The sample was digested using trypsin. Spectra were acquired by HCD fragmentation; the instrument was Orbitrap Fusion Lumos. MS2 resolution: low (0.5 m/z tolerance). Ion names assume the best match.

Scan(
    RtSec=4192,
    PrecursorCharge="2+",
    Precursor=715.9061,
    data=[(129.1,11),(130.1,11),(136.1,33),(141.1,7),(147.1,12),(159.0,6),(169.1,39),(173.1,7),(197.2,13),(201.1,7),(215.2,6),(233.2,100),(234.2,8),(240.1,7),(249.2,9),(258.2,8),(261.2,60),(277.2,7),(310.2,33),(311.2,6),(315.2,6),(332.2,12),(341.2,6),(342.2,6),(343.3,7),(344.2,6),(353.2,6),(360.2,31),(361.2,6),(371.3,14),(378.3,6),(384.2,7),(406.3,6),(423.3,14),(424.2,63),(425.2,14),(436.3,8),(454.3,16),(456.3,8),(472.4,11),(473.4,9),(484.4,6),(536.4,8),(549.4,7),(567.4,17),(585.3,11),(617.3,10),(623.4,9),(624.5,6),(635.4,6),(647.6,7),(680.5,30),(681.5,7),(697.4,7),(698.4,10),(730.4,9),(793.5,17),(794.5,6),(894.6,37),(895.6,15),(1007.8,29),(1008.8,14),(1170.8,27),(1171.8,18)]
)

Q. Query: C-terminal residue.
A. Residue: lysine (K).

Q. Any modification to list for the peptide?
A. Yes. Modification list: oxidation on M1.

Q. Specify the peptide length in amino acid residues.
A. Number of residues: 12.

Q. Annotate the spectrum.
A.
y1+ +K	147.1
y2+ +Y	310.2
y3+ +I	423.3
y4+ +L	536.4
y5+ +S	623.4
y6+ +G	680.5
y7+ +L	793.5
y8+ +T	894.6
y9+ +L	1007.8
y10+ +Y	1170.8
b2+ +M(ox)L	261.2
b3+ +Y	424.2
y1-H2O+	129.1
a2+	233.2
Imm-Y	136.1
b3+ M+1	425.2
y6+ M+1	681.5
y7+ M+1	794.5
y9+ M+1	1008.8
y10+ M+1	1171.8

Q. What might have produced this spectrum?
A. M(ox)LYLTLGSLIYK
ID confidence: 0.99

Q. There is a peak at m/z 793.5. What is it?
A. Peak at m/z 793.5, assigned y7+: the last 7 residues (LGSLIYK), charge 1+.

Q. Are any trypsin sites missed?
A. None present.

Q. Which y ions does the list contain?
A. y1, y2, y3, y4, y5, y6, y7, y8, y9 and y10.